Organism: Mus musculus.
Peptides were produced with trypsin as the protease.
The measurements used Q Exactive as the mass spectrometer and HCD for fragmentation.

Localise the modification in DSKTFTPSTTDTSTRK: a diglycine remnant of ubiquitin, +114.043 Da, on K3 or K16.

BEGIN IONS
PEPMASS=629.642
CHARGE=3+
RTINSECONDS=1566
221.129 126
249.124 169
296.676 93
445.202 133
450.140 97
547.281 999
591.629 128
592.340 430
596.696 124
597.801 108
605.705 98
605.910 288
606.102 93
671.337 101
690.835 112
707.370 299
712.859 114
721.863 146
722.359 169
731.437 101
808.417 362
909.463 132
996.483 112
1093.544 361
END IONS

Compatible with y(10)²⁺ at 547.281, y(5) at 592.340 and y(7) at 808.417: K3. Not compatible: K16. The residue carrying it is K3: DSK[GG]TFTPSTTDTSTRK.

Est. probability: 0.99
Assigned peaks: y(10)²⁺ at 547.281 | y(5) at 592.340 | y(7) at 808.417 | y(10) at 1093.544 | y(6) at 707.370 | internal TF at 249.124 | y(13)²⁺ iso1 at 722.359 | y(13)²⁺ at 721.863 | b(3) at 445.202 | y(8) at 909.463 | internal TF-CO at 221.129 | y(13)-H2O²⁺ at 712.859 | y(9) at 996.483 | y(11)²⁺ at 597.801 | y(12)²⁺ at 671.337 | y(5)²⁺ at 296.676